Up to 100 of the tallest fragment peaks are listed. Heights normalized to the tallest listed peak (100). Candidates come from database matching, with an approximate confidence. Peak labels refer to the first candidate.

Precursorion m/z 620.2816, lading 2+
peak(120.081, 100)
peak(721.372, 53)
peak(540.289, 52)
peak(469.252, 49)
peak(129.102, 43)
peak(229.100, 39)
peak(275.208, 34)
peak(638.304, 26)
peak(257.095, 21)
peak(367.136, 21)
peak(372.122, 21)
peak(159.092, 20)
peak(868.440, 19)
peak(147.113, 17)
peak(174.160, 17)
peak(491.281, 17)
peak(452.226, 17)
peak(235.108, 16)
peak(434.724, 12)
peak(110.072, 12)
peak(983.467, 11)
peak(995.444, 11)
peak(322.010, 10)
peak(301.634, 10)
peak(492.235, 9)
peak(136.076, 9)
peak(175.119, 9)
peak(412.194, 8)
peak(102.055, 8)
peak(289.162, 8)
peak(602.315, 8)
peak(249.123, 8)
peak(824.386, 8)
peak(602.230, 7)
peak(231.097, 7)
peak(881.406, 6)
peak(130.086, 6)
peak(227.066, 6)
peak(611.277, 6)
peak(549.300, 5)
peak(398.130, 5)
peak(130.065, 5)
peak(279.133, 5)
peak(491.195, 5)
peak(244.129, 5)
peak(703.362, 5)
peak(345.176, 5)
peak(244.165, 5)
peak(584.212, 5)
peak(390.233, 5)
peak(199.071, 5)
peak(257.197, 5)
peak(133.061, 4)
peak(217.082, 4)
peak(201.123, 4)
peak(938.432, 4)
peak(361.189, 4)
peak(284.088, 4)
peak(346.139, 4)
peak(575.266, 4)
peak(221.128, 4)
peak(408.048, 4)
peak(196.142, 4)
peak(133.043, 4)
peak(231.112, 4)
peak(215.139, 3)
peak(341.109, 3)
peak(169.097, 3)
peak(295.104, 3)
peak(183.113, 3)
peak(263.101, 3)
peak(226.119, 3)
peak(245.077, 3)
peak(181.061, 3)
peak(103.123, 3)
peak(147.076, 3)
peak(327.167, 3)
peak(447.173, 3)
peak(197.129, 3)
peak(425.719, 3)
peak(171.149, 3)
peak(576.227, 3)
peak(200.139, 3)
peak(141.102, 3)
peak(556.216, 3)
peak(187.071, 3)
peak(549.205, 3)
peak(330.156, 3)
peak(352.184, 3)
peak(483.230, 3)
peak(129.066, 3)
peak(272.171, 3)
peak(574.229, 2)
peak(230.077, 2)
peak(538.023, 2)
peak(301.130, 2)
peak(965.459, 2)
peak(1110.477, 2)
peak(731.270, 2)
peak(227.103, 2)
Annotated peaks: 147.11 y(1) +K, 275.21 y(2) +K, 390.23 y(3) +D, 491.28 y(4) +T, 721.37 y(6) +TE, 361.19 y(6)++, 868.44 y(7) +F, 434.72 y(7)++, 983.47 y(8) +D, 492.24 y(8)++, 257.10 b(2) +C(pyrocam)L, 372.12 b(3) +D, 129.10 y(1)-H2O, 130.09 y(1)-NH3, 257.20 y(2)-H2O, 602.32 y(5)-H2O, 703.36 y(6)-H2O, 352.18 y(6)-H2O++, 425.72 y(7)-H2O++, 965.46 y(8)-H2O, 483.23 y(8)-H2O++, 602.23 b(5)-H2O, 731.27 b(6)-H2O, 229.10 a(2), 611.28 precursor-H2O++, 199.07 int. TD-H2O, 217.08 int. TD, 221.13 int. FT-CO, 231.10 int. TE, 231.11 int. FT-H2O, 235.11 int. DF-CO, 244.13 int. DK, 249.12 int. FT, 263.10 int. DF, 327.17 int. TDK-H2O, 345.18 int. TDK, 447.17 int. TETD, 102.06 Imm-E, 120.08 Imm-F
Leading candidate: C(pyrocam)LDFTETDKK, 0.75; else something else, 0.25

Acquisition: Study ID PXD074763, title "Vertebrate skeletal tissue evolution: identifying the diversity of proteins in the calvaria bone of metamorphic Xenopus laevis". Source organism: Xenopus laevis. Recorded for this sample: material: calvaria bone (frontoparietal); time: stage NF60 (metamorphic tadpole). Proteins were digested with trypsin. Spectra were acquired by HCD fragmentation; the instrument was Q Exactive HF-X.